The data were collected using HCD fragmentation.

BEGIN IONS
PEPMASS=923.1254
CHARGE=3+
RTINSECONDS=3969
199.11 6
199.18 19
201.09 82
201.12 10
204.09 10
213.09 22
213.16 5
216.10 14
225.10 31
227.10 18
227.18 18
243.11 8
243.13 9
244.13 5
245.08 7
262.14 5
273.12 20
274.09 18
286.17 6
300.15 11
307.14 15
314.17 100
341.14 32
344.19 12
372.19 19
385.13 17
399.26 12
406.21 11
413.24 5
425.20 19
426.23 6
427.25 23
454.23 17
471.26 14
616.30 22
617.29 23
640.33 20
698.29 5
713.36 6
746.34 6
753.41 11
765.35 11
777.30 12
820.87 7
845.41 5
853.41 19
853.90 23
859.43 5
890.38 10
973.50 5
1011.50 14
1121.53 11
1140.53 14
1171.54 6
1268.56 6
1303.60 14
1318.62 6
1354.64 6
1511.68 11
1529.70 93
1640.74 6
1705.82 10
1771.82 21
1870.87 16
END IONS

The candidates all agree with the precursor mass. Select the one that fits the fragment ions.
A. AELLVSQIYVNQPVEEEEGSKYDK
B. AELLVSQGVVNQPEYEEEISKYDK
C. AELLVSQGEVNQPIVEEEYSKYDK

B; AELLVSQGVVNQPEYEEEISKYDK.

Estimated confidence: secure
Peaks accounted for: PE-CO internal 199.11; LL-CO internal 199.18; b2 201.09; IS internal 201.12; LV internal 213.16; SQ internal 216.10; PE internal 227.10; LL internal 227.18; NQ internal 243.11; EL internal 243.13; y2-H2O 244.13; y2 262.14; SQG internal 273.12; a3 286.17; b3 314.17; VSQG internal 372.19; a4 399.26; y3 425.20; b4 427.25; y5 640.33; y6 753.41; y12^2 765.35; PEYEEE internal 777.30; y13-NH3^2 820.87; y8 1011.50; y19^2 1121.53; y9 1140.53; y10 1303.60; y12-H2O 1511.68; y12 1529.70; y13-NH3 1640.74; y15 1870.87